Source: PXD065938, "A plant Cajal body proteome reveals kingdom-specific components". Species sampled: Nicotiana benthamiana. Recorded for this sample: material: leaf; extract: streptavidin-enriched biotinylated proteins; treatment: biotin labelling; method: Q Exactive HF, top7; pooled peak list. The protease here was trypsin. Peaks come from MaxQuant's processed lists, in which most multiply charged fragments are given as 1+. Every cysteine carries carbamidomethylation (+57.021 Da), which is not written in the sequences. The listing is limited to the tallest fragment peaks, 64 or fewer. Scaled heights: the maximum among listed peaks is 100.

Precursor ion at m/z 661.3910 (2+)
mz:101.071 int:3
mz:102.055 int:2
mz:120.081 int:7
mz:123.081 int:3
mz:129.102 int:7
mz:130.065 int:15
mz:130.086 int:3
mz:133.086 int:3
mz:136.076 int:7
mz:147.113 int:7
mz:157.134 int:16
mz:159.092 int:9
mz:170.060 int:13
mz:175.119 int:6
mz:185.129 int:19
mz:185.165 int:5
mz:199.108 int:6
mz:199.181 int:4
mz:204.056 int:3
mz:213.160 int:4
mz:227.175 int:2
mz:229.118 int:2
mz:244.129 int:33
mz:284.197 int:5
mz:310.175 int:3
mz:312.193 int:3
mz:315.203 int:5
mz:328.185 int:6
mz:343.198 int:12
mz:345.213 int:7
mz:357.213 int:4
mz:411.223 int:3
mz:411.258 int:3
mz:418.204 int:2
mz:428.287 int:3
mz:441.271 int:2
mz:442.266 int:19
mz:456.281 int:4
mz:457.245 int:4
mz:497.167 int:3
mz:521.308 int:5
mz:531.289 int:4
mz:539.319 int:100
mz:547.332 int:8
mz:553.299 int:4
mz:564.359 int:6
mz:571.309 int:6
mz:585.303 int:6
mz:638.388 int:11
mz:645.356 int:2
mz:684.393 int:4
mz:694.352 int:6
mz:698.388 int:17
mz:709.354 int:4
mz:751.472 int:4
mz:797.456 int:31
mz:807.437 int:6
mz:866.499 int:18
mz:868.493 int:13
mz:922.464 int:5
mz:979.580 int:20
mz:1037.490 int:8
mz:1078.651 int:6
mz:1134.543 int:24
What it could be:
1. SGVVLDLVPPPTK (99%)
Modifications: none
Calculated monoisotopic mass: 1320.7653 Da
Precursor mass error: +1.6 ppm
Bonds covered: 9 of 12
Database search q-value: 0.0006
Precursor neutral mass: 1320.767 Da
Stretches of unproven order: S1-V3, P11-T12
Assigned peaks: {"y1-18": 129.102, "y1-17": 130.086, "y1": 147.113, "VL-28 internal": 185.165, "PT internal": 199.108, "VL internal": 213.160, "LD internal": 229.118, "b3": 244.129, "a4": 315.203, "y3-17": 328.185, "b4": 343.198, "y3": 345.213, "a5": 428.287, "VLDL internal": 441.271, "y4": 442.266, "b5": 456.281, "y5-18": 521.308, "y5": 539.319, "b6-18": 553.299, "b6": 571.309, "y6": 638.388, "b7": 684.393, "y7": 751.472, "y8": 866.499, "y9": 979.580, "y10": 1078.651}